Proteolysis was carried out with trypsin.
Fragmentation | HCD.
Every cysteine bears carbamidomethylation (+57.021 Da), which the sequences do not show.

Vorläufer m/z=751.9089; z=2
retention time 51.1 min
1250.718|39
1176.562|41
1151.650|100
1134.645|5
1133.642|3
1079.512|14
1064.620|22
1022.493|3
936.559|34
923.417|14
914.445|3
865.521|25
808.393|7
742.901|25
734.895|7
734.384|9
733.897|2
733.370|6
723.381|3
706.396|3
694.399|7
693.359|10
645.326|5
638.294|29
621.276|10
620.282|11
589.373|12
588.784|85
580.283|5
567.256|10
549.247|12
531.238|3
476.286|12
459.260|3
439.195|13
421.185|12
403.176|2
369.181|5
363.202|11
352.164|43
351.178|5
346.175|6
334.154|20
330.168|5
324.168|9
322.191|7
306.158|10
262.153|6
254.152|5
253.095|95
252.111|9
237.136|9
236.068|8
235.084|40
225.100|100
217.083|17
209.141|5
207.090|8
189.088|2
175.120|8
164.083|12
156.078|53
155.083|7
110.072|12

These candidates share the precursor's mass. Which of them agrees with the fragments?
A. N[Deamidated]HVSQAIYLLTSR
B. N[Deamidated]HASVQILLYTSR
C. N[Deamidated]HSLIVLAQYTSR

Answer: A
A count of matched b and y ions gives 17 for A, 8 for B and 6 for C.

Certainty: very high, 99%
Annotated peaks: 110.072 (imm(H)), 175.120 (y1+), 189.088 (int(TS)), 209.141 (int(HV-CO)), 225.100 (a2+), 235.084 (b2-H2O+), 236.068 (b2-NH3+), 237.136 (int(HV)), 253.095 (b2+), 262.153 (y2+), 324.168 (a3+), 334.154 (b3-H2O+), 346.175 (y3-NH3+), 352.164 (b3+), 363.202 (y3+), 421.185 (b4-H2O+), 439.195 (b4+), 459.260 (y4-NH3+), 476.286 (y4+), 549.247 (b5-H2O+), 567.256 (b5+), 589.373 (y5+), 620.282 (b6-H2O+), 638.294 (b6+), 694.399 (y12++), 733.370 (b7-H2O+), 742.901 (prec-H2O++), 865.521 (y7+), 914.445 (b8+), 936.559 (y8+), 1064.620 (y9+), 1133.642 (y10-H2O+), 1151.650 (y10+), 1250.718 (y11+)